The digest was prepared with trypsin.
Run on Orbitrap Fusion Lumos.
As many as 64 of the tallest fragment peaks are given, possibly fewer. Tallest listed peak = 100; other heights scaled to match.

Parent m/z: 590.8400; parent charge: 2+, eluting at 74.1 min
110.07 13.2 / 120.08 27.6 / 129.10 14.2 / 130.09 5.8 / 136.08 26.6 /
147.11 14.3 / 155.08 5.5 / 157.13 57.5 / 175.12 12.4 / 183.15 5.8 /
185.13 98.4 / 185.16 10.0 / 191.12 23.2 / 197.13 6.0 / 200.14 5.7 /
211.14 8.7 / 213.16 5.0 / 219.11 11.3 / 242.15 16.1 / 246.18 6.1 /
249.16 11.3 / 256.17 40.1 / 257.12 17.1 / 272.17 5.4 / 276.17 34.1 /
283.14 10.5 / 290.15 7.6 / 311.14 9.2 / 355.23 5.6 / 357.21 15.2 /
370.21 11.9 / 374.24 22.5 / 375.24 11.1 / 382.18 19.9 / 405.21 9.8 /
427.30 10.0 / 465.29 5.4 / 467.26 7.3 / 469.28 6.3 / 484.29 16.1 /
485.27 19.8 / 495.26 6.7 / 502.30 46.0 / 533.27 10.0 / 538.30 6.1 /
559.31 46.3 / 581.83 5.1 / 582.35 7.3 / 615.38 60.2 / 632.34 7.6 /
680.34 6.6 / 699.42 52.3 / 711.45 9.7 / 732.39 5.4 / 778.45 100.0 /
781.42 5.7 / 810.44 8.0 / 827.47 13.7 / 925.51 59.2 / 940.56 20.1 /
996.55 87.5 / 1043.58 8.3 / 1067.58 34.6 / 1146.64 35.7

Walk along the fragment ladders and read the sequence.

In neutral form, the 2+ precursor at m/z 590.8400 has a mass of 1179.665 Da.

Starting from water plus a proton (19.018), the y series reads from the C-terminus:
y1 147.11: +128.09 = K
y2 246.18: +99.07 = V
y3 374.24: +128.06 = Q
y4 502.30: +128.06 = Q
y5 615.38: +113.08 = L/I
y6 778.45: +163.07 = Y
y7 925.51: +147.06 = F
y8 996.55: +71.04 = A
y9 1067.58: +71.03 = A
Step from the final y ion to the whole peptide (MH+): 113.09 = L/I

b series, read from the N-terminus, starting from a proton (1.007):
b2 185.13: +184.12 = a gap, perhaps A + L/I
b3 256.17: +71.04 = A

Peptide match LAAFYIQQVK; calc. mass 1179.665 Da. The ladders do not distinguish L from I.

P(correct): 99%
Assigned peaks: y6 778.45; b2 185.13; y8 996.55; y5 615.38; y7 925.51; a2 157.13; y4 502.30; b3 256.17; y9 1067.58; immonium F 120.08; immonium Y 136.08; internal AF-CO 191.12; y3 374.24; internal AFY 382.18; y4-NH3 485.27; internal QQ 257.12; y4-H2O 484.29; y3-NH3 357.21; y1 147.11; y1-H2O 129.10; internal IQQ 370.21; internal AF 219.11; internal FY-CO 283.14; internal YIQQ 533.27; internal YIQ 405.21; internal FY 311.14; internal AAF 290.15; internal IQQV 469.28; y2 246.18; y1-NH3 130.09
Likely also present: QLLQPNISLR (2+), giving y1 175.12; b2 242.15; b3 355.23; y3 375.24; y6 699.42; y7 827.47; y8 940.56